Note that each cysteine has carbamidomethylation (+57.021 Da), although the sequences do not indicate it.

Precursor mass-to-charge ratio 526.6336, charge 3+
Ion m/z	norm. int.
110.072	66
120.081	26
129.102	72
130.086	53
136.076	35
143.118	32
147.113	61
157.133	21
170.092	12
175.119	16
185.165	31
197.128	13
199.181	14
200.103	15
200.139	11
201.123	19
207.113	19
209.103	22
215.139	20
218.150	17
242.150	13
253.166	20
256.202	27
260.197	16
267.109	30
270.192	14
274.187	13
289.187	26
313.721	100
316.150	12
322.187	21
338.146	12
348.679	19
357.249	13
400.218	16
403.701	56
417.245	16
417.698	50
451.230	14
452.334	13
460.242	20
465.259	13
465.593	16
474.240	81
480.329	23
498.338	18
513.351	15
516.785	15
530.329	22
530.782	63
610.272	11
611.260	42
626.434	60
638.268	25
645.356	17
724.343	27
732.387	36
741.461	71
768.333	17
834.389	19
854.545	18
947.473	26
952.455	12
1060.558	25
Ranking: {"IAHECIIDIRPLK": "99%"}
PTMs: only the fixed ones; Molecular formula: C70H120N20O19S; Calculated monoisotopic mass: 1576.8759 Da; Mass error: +1.9 ppm; Cleavages seen: 11 of 12; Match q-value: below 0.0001; Source protein: Glycine dehydrogenase (decarboxylating) (gcvP, B6ES35); Species: Aliivibrio salmonicida; Observed mass: 1576.879 Da; Order not shown by the fragments: I1-A2
Peaks accounted for: [(110.072, "immonium H"), (129.102, "y1-H2O"), (130.086, "y1-NH3"), (147.113, "y1"), (157.133, "a2"), (260.197, "y2"), (313.721, "y5++"), (322.187, "b3"), (338.146, "internal AHE"), (357.249, "y3"), (451.230, "b4"), (465.259, "y11+++"), (465.593, "y11+++ isotope"), (480.329, "internal IRPL"), (513.351, "y4"), (611.260, "b5"), (626.434, "y5"), (724.343, "b6"), (741.461, "y6"), (854.545, "y7"), (952.455, "b8")]
Apparently also in the isolation window: AYEHHPVILIAQSDIQAAK (4+, m/z 526.79): y2 218.150, y3 289.187, y4 417.245, y5 530.329, b5 638.268, y6 645.356, y7 732.387, b7 834.389, b8 947.473, b9 1060.558

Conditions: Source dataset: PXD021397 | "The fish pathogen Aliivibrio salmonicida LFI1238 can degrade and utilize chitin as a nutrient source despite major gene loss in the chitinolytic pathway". Sampled organism(s): Aliivibrio salmonicida LFI1238. The sample: strain: LFI1238; medium: minimal medium with 1% beta-chitin as sole carbon source; time: mid-exponential phase. Enzymatic digestion was performed using trypsin. How were the spectra acquired? On Q Exactive, using HCD.